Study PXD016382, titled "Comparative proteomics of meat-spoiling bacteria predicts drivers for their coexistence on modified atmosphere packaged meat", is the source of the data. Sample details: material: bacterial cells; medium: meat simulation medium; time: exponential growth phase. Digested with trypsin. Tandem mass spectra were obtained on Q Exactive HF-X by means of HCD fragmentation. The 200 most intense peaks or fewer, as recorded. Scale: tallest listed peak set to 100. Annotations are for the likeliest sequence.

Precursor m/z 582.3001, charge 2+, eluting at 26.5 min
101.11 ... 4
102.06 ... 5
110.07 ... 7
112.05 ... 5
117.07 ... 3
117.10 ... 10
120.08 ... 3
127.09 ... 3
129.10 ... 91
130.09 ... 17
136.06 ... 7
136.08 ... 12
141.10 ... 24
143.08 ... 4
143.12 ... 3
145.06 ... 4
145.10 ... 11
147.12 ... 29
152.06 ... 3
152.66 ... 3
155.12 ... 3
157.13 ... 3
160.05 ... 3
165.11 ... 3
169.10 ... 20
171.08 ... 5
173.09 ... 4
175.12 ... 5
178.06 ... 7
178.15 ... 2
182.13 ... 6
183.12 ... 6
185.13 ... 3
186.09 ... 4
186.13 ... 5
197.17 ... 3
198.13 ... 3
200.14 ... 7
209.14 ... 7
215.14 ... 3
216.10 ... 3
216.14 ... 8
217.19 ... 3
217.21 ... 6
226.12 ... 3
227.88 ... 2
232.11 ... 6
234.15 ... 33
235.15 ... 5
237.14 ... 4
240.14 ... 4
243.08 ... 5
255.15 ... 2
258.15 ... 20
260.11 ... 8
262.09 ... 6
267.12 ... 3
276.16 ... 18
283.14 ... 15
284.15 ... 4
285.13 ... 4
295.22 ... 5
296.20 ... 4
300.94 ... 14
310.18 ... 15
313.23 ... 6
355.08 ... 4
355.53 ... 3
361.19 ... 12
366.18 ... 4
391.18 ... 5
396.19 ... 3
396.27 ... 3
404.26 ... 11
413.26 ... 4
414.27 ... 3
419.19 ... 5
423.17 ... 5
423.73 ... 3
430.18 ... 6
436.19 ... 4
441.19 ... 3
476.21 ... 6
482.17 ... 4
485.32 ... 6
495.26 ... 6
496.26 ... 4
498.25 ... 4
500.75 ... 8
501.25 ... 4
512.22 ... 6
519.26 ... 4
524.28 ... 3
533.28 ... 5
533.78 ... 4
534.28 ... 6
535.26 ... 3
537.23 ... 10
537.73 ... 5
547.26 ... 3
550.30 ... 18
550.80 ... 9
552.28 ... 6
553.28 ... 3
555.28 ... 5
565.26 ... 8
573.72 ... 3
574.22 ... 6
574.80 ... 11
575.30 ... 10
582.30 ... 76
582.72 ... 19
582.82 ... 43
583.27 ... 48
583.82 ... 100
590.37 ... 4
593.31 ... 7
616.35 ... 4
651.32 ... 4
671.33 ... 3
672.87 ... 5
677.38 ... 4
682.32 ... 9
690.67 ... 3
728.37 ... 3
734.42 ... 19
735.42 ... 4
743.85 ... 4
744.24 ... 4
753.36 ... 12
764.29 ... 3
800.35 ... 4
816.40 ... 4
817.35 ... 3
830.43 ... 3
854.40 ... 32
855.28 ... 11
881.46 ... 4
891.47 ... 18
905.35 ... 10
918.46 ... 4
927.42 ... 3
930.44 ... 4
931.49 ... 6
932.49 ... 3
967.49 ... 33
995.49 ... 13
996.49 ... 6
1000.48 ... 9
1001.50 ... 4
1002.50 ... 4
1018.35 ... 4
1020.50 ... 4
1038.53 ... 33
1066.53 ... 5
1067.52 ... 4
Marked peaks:
mz,ion
147.12,y1
234.15,y2
404.26,y4
590.37,y6
677.38,y7
734.42,y8
881.46,y9
995.49,y10
498.25,y10^2+
1066.53,y11
169.10,b2
283.14,b3
430.18,b4
574.22,b6
817.35,b9
930.44,b10
129.10,y1-18
130.09,y1-17
216.14,y2-18
485.32,y5-18
931.49,y10-64
366.18,b4-64
753.36,b9-64
800.35,b9-17
141.10,a2
255.15,a3
582.30,p^2+
240.14,internal GIS-18
258.15,internal GIS
101.11,immonium K
235.15,y2 iso1
284.15,b3 iso1
735.42,y8 iso1
Best match: PANM(+15.99)GSSVGISK [secure, 99%]
Modified residues: oxidation on M4; Theoretical neutral mass: 1162.5652 Da; Cleavages seen: 10 of 11; Residues the ladder does not order: S7-V8